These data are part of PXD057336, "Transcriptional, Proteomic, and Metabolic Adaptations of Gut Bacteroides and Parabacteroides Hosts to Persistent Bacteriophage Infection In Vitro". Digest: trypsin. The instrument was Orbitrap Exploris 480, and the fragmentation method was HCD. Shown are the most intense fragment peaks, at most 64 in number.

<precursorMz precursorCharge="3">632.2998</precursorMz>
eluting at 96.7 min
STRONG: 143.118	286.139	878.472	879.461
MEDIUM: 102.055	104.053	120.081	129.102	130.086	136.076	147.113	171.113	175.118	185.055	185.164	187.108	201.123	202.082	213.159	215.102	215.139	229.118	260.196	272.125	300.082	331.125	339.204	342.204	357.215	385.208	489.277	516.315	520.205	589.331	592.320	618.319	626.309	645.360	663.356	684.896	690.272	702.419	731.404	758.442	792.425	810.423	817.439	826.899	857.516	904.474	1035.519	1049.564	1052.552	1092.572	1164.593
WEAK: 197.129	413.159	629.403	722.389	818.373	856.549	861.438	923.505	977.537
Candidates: {"SNEMVEVAMSDISNQLK": "99%"}
Precursor mass error: -1.9 ppm
Matched intensity: 21%
Bond coverage: 10 of 16
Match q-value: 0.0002
Order not shown by the fragments: S1-N2, M4-E6, V7-A8, S13-Q15
Fragment matches: y1 (147.113); y2 (260.196); y5 (589.331); y6 (702.419); y7 (817.439); y8 (904.474); y9 (1035.519); b2 (202.082); b3 (331.125); b6 (690.272); y1-H2O (129.102); y1-NH3 (130.086); b2-NH3 (185.055); Imm-E (102.055); Imm-M (104.053)
Probably mixed in: GIDVFLESLNR [z=2] - b2 (171.113); y1 (175.118); b3 (286.139); b4 (385.208); y4 (489.277); y5 (618.319); b6 (645.360); y6 (731.404); b8 (861.438); y7 (878.472); y8 (977.537); y9 (1092.572)